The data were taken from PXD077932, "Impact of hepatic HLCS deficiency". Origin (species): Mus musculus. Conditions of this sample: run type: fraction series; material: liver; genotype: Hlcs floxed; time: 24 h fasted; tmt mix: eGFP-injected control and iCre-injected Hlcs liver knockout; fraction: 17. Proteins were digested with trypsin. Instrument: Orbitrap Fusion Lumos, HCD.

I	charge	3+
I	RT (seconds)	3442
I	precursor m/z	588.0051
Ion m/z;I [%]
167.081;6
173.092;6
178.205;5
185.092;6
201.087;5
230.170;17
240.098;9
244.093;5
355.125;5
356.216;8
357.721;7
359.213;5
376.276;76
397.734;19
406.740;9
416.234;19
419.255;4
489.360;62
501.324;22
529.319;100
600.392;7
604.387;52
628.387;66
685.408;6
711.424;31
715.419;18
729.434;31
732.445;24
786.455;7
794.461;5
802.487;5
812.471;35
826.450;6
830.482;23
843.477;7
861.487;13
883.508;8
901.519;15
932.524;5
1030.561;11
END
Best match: [TMT6plex]-EGIVTTAEQDIK[TMT6plex]
Match confidence: very strong, 99%
PTMs: a TMT 6/10/11-plex tag on the N-terminus and a TMT 6/10/11-plex tag on K12 | Formula: C71[13C]8H134N16[15N]2O26 | Calculated mass: 1760.9926 Da | Precursor mass error: +0.5 ppm | Share of listed intensity explained: 87% | Cleavages seen: 11 of 11 | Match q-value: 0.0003 | Source protein: Heat shock protein 75 kDa, mitochondrial (Trap1, Q9CQN1) | Residues: 452-463 | Organism: Mus musculus | Order not fixed by the main ion series: none
Marked peaks: 173.092 (internal-TA), 201.087 (internal-AE), 230.170 (intact tag), 244.093 (internal-QD), 357.721 (y4-18(2+)), 359.213 (b1), 376.276 (y1), 416.234 (b2), 489.360 (y2), 501.324 (a3), 529.319 (b3), 600.392 (a4), 604.387 (y3), 628.387 (b4), 711.424 (b5-18), 715.419 (y4-17), 729.434 (b5), 732.445 (y4), 802.487 (a6), 812.471 (b6-18), 830.482 (b6), 843.477 (y5-18), 861.487 (y5), 883.508 (b7-18), 901.519 (b7), 932.524 (y6), 1030.561 (b8)